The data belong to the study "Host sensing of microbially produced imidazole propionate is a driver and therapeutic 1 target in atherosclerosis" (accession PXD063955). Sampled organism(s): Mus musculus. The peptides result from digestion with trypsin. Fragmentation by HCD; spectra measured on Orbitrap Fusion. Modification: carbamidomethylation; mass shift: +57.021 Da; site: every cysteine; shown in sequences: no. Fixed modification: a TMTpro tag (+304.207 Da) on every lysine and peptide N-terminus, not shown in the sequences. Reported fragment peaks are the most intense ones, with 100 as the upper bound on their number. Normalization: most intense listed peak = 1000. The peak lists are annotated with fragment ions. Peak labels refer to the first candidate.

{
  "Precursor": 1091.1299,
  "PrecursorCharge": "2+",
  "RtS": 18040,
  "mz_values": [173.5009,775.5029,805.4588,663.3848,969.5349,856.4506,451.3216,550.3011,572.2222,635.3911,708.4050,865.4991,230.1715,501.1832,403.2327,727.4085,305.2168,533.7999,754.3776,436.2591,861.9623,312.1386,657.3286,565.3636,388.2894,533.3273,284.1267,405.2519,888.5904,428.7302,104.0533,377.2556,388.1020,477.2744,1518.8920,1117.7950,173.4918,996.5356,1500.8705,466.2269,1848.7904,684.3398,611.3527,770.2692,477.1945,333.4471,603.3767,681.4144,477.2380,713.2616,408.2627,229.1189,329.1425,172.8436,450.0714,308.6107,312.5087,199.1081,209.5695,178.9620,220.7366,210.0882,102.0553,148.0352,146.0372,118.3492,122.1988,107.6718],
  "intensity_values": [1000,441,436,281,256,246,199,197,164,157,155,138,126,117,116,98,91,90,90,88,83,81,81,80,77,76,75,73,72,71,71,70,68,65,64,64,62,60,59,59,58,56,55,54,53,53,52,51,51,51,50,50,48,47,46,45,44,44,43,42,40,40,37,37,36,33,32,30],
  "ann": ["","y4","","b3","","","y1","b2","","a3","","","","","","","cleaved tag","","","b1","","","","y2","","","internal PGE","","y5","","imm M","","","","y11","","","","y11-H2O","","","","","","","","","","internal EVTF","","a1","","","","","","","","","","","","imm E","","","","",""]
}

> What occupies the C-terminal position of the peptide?
Lysine, i.e. K.

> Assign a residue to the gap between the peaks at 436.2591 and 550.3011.
The interval measures 114.0420 and matches asparagine (N), residue mass 114.0429.

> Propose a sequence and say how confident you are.
MNLPGEVTFLPLNK (99%)

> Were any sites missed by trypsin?
None present.

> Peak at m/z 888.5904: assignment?
What appears at m/z 888.5904 is y5, namely the last 5 residues (LPLNK), charge 1+.

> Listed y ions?
y1, y2, y4, y5 and y11.

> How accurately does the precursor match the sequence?
Compared with the calculated m/z (1091.1335), the error amounts to -3.3 ppm.